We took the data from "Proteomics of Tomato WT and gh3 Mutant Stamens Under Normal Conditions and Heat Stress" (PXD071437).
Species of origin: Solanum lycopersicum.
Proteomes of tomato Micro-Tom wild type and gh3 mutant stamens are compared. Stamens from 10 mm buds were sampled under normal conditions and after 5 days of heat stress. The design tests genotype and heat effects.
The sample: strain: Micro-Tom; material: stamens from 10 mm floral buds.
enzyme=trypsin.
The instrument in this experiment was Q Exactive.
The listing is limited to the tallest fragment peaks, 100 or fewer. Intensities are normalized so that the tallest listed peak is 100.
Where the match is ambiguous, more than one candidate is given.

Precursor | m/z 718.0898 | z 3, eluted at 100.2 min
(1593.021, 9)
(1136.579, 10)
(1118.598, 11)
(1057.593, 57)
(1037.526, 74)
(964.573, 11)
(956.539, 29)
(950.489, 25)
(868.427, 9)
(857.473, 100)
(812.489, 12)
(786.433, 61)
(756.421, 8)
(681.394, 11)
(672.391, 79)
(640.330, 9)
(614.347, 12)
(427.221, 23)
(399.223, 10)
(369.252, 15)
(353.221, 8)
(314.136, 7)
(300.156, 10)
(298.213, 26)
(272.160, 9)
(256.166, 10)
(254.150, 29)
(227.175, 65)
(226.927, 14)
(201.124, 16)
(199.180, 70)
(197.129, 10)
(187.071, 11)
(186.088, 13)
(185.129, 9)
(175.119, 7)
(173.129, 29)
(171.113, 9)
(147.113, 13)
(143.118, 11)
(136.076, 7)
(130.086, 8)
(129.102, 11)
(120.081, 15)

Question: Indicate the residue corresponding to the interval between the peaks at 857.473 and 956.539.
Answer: That is a gap of 99.066, so it matches valine (V) (residue mass 99.068).

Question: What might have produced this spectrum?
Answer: ILAALTTGALGITVANPTDLVK
Match probability: 99%

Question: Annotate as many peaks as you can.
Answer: 129.102 (y1-H2O), 130.086 (y1-NH3), 143.118 (int LG-CO), 147.113 (y1), 171.113 (int LG), 173.129 (int TV-CO), 185.129 (int LA), 186.088 (int AN), 199.180 (a2), 201.124 (int TV), 227.175 (b2), 254.150 (int GIT-H2O), 256.166 (int LAA), 272.160 (int GIT), 298.213 (b3), 314.136 (int PTD), 369.252 (b4), 427.221 (int PTDL), 614.347 (y12^2), 672.391 (y6), 786.433 (y7), 812.489 (b9), 857.473 (y8), 956.539 (y9), 964.573 (b11-H2O), 1057.593 (y10)
Likely also present: EGLVSDAIESFIR [z=2] - 175.119 (y1), 187.071 (b2), 300.156 (b3), 399.223 (b4), 950.489 (y8), 1037.526 (y9)